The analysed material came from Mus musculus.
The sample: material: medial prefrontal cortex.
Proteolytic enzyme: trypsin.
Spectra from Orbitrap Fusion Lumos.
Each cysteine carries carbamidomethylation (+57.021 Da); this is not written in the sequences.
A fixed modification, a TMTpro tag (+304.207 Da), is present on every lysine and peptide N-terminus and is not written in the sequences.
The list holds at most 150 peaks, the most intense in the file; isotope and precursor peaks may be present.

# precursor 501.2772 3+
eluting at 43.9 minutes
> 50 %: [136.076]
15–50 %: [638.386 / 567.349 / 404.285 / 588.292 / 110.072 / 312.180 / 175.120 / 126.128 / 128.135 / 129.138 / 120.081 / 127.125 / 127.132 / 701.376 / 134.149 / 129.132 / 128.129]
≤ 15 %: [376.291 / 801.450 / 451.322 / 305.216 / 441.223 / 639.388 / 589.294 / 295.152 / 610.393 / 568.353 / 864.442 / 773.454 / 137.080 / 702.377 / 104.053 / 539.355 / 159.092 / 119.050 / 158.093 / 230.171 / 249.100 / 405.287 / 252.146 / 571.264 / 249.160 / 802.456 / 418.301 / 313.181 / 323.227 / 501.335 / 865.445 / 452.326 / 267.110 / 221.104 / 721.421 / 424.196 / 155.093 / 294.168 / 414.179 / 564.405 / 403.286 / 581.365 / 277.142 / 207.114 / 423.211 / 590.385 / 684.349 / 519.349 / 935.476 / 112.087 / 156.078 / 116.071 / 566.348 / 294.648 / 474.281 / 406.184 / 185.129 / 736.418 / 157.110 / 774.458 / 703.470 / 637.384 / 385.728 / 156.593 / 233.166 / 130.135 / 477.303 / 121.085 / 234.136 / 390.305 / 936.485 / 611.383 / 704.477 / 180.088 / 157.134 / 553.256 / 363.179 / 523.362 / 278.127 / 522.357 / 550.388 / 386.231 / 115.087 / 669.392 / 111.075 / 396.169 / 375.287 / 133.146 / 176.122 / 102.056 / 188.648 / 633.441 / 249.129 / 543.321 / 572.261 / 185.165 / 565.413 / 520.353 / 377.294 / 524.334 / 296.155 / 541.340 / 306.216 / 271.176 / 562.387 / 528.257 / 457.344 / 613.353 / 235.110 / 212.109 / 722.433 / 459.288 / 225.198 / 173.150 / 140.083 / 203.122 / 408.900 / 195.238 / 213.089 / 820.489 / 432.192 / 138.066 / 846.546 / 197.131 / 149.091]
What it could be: {"VYAYIFEHR": "99%"}
Molecular formula: C66[13C]7H105N15[15N]2O17
Precursor mass error: +3.2 ppm
Intensity explained: 85%
Bonds covered: 8 of 8
Measured neutral mass: 1500.810 Da
Order taken from the database: none
Matched peaks: immonium E (102.056) | immonium H (110.072) | immonium H M+1 (111.075) | immonium R-NH3 (112.087) | immonium F (120.081) | immonium F M+1 (121.085) | reporter ion (126.128) | reporter ion (127.125) | reporter ion (127.132) | reporter ion (128.129) | reporter ion (128.135) | reporter ion (129.132) | reporter ion (129.138) | reporter ion (130.135) | reporter ion (133.146) | reporter ion (134.149) | immonium Y (136.076) | immonium Y M+1 (137.080) | y2(2+) (156.593) | y1-H2O (157.110) | y1-NH3 (158.093) | y1 (175.120) | y1 M+1 (176.122) | YA-CO internal (207.114) | y3-H2O(2+) (212.109) | YA internal (235.110) | EH-H2O internal (249.100) | EH internal (267.110) | y2-H2O (294.168) | y4(2+) (294.648) | y2-NH3 (295.152) | y2-NH3 M+1 (296.155) | whole tag (305.216) | whole tag M+1 (306.216) | y2 (312.180) | y2 M+1 (313.181) | a1 (376.291) | a1 M+1 (377.294) | FEH-H2O internal (396.169) | b1 (404.285) | b1 M+1 (405.287) | FEH internal (414.179) | y3-H2O (423.211) | y3-NH3 (424.196) | y3 (441.223) | a2 (539.355) | b2 (567.349) | b2 M+1 (568.353) | y4-NH3 (571.264) | y4 (588.292) | y4 M+1 (589.294) | a3 (610.393) | b3 (638.386) | b3 M+1 (639.388) | y5-NH3 (684.349) | y5 (701.376) | y5 M+1 (702.377) | a4 (773.454) | a4 M+1 (774.458) | b4 (801.450) | b4 M+1 (802.456) | y6 (864.442) | y6 M+1 (865.445) | y7 (935.476) | y7 M+1 (936.485)